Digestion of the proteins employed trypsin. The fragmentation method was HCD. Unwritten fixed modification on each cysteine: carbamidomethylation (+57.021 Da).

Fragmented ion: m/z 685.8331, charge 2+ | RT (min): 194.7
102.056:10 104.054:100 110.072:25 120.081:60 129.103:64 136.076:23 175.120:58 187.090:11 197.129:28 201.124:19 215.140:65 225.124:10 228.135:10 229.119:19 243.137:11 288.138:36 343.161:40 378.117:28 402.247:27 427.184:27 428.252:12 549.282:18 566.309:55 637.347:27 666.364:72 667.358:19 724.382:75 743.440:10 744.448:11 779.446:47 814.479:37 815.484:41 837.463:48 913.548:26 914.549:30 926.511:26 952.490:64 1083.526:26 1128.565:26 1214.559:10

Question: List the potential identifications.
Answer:
- GVMMDISAPFFR: 90%

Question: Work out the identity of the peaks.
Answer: 104.05 immonium M, 120.08 immonium F, 129.10 a2, 175.12 y1, 201.12 internal-IS, 229.12 internal-DI, 288.14 b3, 378.12 internal-MMD, 549.28 y4-NH3, 566.31 y4, 637.35 y5, 724.38 y6, 837.46 y7, 952.49 y8, 1083.53 y9

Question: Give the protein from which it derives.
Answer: UPF0462 protein C4orf33 (C4orf33, Q8N1A6), residues 29 to 40.

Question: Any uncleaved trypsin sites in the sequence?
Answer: No missed cleavages.

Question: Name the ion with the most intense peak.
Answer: m/z 104.054 is assigned as immonium M, that is, the immonium ion of methionine.